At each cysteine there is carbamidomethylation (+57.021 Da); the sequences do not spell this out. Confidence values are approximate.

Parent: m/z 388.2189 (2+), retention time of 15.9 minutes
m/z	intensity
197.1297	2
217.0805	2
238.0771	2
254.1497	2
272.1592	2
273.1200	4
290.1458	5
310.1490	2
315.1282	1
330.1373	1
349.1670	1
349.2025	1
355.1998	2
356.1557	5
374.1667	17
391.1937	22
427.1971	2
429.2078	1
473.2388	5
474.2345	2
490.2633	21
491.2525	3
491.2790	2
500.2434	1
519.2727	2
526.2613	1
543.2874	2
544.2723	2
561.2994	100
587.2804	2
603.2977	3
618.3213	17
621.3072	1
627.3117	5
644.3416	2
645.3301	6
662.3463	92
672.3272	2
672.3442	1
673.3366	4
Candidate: ITAVTDR
Certainty: 99%
Alternative assignments: n/a
Modified residues: none
Formula: C32H58N10O12
Error: -0.4 ppm
Explained intensity: 80%
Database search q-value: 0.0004
Protein match: Ribonuclease E (rne, A0A0H3CAR6)
Location: 200-206
Neutral mass: 774.423 Da
Ions assigned:
* 197.1297 = b2-H2O
* 217.0805 = int. TD
* 254.1497 = int. TAV-H2O
* 272.1592 = int. TAV
* 273.1200 = y2-NH3
* 290.1458 = y2
* 374.1667 = y3-NH3
* 391.1937 = y3
* 473.2388 = y4-NH3
* 490.2633 = y4
* 543.2874 = y5-H2O
* 544.2723 = y5-NH3
* 561.2994 = y5
* 644.3416 = y6-H2O
* 662.3463 = y6

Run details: The sample derives from Caulobacter vibrioides NA1000. Conditions of this sample: strain: NA1000; material: whole cells. Digestion enzyme: trypsin. Instrument for these spectra: timsTOF Pro.